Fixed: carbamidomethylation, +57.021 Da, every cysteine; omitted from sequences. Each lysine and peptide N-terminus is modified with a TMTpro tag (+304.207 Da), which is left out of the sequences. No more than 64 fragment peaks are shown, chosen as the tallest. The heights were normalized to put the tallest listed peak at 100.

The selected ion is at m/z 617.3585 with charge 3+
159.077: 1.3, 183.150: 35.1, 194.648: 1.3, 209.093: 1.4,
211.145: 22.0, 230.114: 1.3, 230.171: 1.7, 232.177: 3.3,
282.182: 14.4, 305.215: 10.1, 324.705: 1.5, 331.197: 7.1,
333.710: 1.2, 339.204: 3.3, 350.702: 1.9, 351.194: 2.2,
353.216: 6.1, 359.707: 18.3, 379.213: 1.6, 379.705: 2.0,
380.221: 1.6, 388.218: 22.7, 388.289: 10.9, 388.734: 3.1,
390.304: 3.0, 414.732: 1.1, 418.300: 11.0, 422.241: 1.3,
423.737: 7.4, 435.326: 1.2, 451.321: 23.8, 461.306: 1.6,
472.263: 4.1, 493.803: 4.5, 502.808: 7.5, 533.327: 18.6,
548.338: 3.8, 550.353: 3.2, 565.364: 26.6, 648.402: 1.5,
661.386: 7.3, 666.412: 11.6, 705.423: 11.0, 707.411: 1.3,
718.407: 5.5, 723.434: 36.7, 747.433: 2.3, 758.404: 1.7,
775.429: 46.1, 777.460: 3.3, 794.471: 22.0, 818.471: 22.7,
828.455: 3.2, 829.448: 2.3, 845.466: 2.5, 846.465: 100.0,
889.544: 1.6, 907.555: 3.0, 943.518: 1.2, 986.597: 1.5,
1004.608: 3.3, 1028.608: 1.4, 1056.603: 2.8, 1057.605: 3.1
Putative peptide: LDQGGAPLAGTNK - high, 99%
Precursor error: -1.0 ppm; Bonds covered: 12 of 12; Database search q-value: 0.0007; Protein: Fructose-bisphosphate aldolase B (Aldob, Q91Y97); Protein positions: 109-121; Neutral mass: 1849.054 Da
What each peak is: y(1) +K at 451.321, y(2) +N at 565.364, y(3) +T at 666.412, y(3)++ at 333.710, y(4) +G at 723.434, y(5) +A at 794.471, y(6) +L at 907.555, y(7) +P at 1004.608, y(7)++ at 502.808, b(1) +L at 418.300, b(2) +D at 533.327, b(3) +Q at 661.386, b(4) +G at 718.407, b(5) +G at 775.429, b(6) +A at 846.465, b(7) +P at 943.518, b(8) +L at 1056.603, y(2)-NH3 at 548.338, y(3)-H2O at 648.402, y(3)-H2O++ at 324.705, y(4)-H2O at 705.423, y(4)-H2O++ at 353.216, y(5)-H2O++ at 388.734, y(6)-H2O at 889.544, y(7)-H2O at 986.597, y(7)-H2O++ at 493.803, b(5)-NH3 at 758.404, b(6)-H2O at 828.455, a(1) at 390.304, a(5) at 747.433, a(6) at 818.471, a(8) at 1028.608, internal-GT at 159.077, internal-PL-CO at 183.150, internal-PL at 211.145, internal-AGT at 230.114, internal-APL at 282.182, internal-GAPL at 339.204, whole tag at 305.215, b(8) 13C at 1057.605

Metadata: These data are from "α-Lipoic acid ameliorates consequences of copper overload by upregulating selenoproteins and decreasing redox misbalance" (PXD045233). The biological material was derived from Mus musculus. Conditions of this sample: strain: 3T3-L1; material: preadipocytes; method: TMTpro labelling, no fractionation. Peptides were produced with trypsin as the protease. Fragmentation: HCD.